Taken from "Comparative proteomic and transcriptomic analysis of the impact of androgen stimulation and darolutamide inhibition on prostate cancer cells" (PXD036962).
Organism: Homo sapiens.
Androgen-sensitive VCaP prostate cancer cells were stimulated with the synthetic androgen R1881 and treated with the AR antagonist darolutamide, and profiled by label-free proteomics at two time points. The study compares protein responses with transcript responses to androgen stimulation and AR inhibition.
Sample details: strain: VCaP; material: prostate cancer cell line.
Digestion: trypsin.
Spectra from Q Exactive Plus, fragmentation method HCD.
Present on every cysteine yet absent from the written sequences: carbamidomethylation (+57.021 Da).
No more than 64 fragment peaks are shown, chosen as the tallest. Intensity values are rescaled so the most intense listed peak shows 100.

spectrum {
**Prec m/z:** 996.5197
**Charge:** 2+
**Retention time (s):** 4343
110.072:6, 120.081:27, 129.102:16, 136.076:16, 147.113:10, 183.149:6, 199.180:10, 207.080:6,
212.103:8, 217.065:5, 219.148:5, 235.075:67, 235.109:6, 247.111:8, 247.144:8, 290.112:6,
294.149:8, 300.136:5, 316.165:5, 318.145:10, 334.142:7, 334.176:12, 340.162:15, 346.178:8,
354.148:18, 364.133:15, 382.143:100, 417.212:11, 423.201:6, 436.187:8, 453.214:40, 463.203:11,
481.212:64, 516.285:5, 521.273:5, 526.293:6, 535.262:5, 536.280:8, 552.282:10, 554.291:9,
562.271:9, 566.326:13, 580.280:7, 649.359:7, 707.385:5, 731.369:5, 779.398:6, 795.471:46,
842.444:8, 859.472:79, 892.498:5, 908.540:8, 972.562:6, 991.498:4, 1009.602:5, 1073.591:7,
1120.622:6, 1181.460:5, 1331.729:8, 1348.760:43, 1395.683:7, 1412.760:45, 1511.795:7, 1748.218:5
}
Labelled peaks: 382.143 b3+; 859.472 y7+; 235.075 b2+; 481.212 b4+; 795.471 y7-CH4SO+; 1412.760 y12+; 1348.760 y12-CH4SO+; 453.214 a4+; 120.081 imm F; 354.148 a3+; 129.102 y1-H2O+; 340.162 int(PNQ); 364.133 b3-H2O+; 566.326 int(PQLNI); 334.176 int(SFV); 463.203 b4-H2O+; 417.212 b4-CH4SO+; 552.282 a5+; 318.145 b3-CH4SO+; 147.113 y1+; 554.291 int(PNQTL); 562.271 b5-H2O+; 212.103 int(PN); 294.149 y2+; 842.444 y7-NH3+; 247.144 int(FV); 580.280 b5+; 1073.591 y9+; 649.359 y11-H2O++; 207.080 a2+; 235.109 int(SF); 972.562 y8+; 219.148 int(FV-CO); 516.285 b5-CH4SO+; 217.065 b2-H2O+; 316.165 int(SFV-H2O); 521.273 y4+; 1009.602 y9-CH4SO+
Sequence: M[Oxidation]SFVVPNQTLPQLNIM[Oxidation]K (0.99)
Chemical formula: C88H146N22O26S2; Calculated mass: 1991.0220 Da; Matched intensity: 82%; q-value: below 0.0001; Protein match: Inositol polyphosphate 5-phosphatase OCRL (OCRL, Q01968); Location: 397-413; Precursor neutral mass: 1991.025 Da; Order taken from the database: M1-S2, P6-Q8, P11-L13, N14-I15